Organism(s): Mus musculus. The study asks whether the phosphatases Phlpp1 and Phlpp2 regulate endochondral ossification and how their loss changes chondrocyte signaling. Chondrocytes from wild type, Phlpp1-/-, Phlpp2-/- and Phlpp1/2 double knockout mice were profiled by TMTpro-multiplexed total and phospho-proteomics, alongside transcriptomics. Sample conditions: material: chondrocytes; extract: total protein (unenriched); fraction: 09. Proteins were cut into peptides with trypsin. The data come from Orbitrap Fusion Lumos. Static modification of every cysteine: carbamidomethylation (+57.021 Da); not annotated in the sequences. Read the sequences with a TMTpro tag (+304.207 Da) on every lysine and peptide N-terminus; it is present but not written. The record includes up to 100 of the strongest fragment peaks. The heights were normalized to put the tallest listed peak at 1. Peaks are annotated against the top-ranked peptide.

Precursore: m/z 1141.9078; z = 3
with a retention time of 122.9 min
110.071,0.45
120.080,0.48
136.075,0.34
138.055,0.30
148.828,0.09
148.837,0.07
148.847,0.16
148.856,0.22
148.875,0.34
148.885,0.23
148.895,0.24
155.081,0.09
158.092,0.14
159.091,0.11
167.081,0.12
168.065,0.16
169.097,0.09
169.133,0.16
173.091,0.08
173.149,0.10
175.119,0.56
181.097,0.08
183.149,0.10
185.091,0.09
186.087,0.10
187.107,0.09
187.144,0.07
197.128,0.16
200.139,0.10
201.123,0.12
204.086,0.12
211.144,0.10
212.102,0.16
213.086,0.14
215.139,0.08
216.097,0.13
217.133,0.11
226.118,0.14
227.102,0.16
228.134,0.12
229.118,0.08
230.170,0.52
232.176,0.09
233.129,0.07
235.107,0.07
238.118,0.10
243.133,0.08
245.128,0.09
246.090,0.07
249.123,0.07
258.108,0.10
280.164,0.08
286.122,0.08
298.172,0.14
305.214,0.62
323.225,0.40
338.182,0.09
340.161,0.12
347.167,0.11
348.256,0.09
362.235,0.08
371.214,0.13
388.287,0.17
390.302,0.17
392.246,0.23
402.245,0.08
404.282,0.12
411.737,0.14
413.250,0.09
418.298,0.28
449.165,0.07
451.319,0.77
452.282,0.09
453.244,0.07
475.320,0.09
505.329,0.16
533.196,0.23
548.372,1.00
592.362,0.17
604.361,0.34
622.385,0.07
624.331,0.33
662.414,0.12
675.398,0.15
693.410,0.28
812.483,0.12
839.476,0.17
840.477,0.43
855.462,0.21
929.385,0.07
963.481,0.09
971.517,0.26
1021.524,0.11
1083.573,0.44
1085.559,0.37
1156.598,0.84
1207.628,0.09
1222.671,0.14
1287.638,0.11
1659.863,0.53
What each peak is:
mz,ion
451.319,y_1
548.372,y_2
662.414,y_3
1222.671,y_8
392.246,b_1
505.329,b_2
592.362,b_3
693.410,b_4
840.477,b_5
971.517,b_6
1085.559,b_7
1156.598,b_8
1287.638,b_9
675.398,b_4-18
812.483,a_5
340.161,internal QNP
120.080,immonium F
136.075,immonium Y
305.214,tag ion
Possible peptides:
#1 SLSTFMNAMTASDYTIYPFSTQNPK: 99%
Mods: only the fixed ones; Molecular formula: C141[13C]14H237N31[15N]4O47S2; Precursor error: -0.2 ppm; Explained intensity: 35%; Source protein: Presequence protease, mitochondrial (Pitrm1, Q8K411); Taxon: Mus musculus; Measured neutral mass: 3422.702 Da